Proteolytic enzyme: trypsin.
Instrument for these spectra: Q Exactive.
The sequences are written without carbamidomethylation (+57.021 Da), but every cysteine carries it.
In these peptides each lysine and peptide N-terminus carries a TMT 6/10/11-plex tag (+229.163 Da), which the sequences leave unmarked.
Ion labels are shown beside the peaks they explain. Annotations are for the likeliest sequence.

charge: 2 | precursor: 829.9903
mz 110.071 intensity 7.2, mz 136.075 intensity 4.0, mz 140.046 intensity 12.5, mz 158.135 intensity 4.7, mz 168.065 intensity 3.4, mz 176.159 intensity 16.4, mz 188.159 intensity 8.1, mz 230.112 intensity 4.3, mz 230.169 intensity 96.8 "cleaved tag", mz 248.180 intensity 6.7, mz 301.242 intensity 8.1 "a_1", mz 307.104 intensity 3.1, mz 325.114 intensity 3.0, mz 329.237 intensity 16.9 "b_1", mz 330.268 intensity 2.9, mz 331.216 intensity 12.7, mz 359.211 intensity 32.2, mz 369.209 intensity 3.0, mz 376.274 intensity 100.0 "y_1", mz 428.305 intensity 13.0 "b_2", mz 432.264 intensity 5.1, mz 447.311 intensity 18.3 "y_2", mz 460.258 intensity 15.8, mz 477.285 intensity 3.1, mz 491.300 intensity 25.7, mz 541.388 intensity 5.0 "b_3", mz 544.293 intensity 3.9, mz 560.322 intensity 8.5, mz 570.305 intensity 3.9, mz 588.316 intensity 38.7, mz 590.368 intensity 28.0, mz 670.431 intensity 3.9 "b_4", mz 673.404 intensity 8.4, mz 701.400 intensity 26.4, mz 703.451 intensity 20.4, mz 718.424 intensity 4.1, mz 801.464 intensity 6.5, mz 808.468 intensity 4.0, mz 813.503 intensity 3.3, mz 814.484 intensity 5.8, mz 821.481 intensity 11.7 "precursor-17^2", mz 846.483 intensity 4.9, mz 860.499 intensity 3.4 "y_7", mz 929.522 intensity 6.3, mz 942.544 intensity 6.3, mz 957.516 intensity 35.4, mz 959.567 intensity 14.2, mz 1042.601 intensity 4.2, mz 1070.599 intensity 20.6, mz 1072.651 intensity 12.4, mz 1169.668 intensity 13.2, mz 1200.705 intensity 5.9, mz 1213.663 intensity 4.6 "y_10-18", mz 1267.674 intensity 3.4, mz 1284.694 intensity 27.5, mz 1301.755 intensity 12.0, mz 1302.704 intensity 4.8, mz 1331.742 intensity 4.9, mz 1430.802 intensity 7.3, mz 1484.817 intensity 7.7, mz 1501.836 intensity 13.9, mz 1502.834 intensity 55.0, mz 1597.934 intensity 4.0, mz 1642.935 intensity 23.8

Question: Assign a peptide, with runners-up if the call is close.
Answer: VVIEEGAGLDAK (90%)